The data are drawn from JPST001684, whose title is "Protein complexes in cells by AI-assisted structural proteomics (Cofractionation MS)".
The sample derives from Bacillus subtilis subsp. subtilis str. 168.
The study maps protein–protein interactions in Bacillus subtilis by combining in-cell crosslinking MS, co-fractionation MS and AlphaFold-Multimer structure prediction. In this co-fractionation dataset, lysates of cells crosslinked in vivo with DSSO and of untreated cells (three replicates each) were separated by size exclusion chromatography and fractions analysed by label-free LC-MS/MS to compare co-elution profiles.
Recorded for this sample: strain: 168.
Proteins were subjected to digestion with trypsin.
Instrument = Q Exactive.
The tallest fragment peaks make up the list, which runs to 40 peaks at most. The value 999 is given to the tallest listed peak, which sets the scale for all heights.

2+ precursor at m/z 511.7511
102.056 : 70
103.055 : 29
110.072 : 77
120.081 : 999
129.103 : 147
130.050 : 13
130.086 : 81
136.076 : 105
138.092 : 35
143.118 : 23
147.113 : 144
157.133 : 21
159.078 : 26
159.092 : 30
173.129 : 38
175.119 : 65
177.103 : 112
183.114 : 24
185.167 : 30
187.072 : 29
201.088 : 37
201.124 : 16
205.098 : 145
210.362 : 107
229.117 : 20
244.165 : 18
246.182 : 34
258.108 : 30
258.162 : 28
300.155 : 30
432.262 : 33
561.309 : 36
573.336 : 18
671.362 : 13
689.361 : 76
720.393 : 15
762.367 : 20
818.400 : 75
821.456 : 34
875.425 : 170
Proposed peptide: FGEGAEWVK
Posterior probability: 99%
Mods: none; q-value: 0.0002; Protein: Dipicolinate synthase subunit B (dpaB, Q04810); Location: 52-60; Taxon: Bacillus subtilis; Measured neutral mass: 1021.488 Da; Order not fixed by the main ion series: G4-A5
Ions assigned: 102.056 (imm E), 120.081 (imm F), 129.103 (y1-H2O), 130.086 (y1-NH3), 147.113 (y1), 159.078 (internal GE-CO), 159.092 (imm W), 177.103 (a2), 187.072 (internal GE), 201.088 (internal AE), 205.098 (b2), 246.182 (y2), 258.108 (internal EGA), 432.262 (y3), 561.309 (y4), 671.362 (y6-H2O), 689.361 (y6), 818.400 (y7), 875.425 (y8)